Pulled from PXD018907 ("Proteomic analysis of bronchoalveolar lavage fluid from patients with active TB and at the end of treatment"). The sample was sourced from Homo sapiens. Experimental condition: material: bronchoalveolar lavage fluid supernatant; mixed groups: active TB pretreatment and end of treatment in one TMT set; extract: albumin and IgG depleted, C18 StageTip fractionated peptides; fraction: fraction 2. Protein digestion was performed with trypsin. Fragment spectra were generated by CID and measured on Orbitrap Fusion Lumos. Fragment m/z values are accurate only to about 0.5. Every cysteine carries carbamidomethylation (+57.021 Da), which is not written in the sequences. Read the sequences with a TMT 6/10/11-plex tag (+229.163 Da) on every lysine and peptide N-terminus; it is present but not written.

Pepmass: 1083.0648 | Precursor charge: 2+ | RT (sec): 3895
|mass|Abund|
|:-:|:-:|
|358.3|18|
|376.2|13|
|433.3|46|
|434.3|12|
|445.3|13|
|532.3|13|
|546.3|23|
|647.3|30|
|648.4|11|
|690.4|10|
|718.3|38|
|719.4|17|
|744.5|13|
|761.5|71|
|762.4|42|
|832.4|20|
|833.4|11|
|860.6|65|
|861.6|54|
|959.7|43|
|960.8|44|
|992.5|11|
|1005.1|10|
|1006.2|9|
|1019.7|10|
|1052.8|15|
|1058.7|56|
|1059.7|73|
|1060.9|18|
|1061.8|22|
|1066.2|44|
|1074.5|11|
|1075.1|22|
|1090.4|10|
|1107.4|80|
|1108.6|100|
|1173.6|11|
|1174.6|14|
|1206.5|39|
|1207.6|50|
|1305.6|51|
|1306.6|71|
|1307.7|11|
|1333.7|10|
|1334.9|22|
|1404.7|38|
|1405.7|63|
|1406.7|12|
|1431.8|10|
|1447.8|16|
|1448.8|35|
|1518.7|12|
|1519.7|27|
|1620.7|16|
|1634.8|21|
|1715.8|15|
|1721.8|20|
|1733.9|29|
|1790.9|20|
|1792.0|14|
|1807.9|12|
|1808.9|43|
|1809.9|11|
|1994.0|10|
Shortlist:
- QSSGENCDVVVNTLGK, 99%
Theoretical neutral mass: 2164.1200 Da
Matched intensity: 50%
Taxon: Homo sapiens
Neutral mass: 2164.115 Da
Fragment annotation: 358.3 -> b1; 376.2 -> y1; 433.3 -> y2; 434.3 -> y2+i; 445.3 -> b2; 532.3 -> b3; 546.3 -> y3; 647.3 -> y4; 648.4 -> y4+i; 690.4 -> a5; 718.3 -> b5; 719.4 -> b5+i; 744.5 -> y5-NH3; 761.5 -> y5; 762.4 -> y5+i; 832.4 -> b6; 833.4 -> b6+i; 860.6 -> y6; 959.7 -> y7; 992.5 -> b7; 1058.7 -> y8; 1090.4 -> b8-NH3; 1107.4 -> b8; 1173.6 -> y9; 1206.5 -> b9; 1305.6 -> b10; 1333.7 -> y10; 1404.7 -> b11; 1447.8 -> y11; 1518.7 -> b12; 1715.8 -> b14-NH3; 1790.9 -> y15-NH3; 1792.0 -> y15-NH3+i; 1807.9 -> y15